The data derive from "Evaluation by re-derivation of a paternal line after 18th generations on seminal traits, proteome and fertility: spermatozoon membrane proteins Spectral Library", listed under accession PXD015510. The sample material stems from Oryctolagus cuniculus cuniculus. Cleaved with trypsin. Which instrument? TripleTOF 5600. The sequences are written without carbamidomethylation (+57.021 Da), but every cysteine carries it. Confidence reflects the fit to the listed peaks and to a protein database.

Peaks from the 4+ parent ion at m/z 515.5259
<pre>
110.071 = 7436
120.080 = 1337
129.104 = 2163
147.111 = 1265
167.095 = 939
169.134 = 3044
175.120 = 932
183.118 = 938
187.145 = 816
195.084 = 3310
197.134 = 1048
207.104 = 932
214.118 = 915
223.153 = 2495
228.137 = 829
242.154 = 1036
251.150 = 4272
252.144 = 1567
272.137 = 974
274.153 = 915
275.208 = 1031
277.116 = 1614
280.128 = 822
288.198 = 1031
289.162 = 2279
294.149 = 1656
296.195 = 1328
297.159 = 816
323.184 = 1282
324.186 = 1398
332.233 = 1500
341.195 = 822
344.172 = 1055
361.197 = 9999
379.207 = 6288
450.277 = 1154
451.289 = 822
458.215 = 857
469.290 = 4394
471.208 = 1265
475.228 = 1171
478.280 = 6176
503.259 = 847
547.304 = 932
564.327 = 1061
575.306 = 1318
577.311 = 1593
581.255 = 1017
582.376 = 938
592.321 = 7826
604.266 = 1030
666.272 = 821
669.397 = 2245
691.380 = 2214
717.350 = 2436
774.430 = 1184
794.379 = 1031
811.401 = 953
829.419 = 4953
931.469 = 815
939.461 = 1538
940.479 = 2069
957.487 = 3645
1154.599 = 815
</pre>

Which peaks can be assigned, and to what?
110.071  imm(H)
129.104  y1-18
147.111  y1
214.118  internal VN
223.153  a2
251.150  b2
275.208  y2
323.184  internal HGK
332.233  y3
361.197  b3-18
379.207  b3
469.290  y4
478.280  b4
564.327  a5
577.311  y10(2+)
582.376  y5
592.321  b5
669.397  y6
691.380  b6
774.430  b7-18
829.419  y7
940.479  y8-17
957.487  y8

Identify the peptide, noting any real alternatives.
HLQVNVTNPVQCSLHGKK
Assignment confidence: 0.99
Other possibilities: none in contention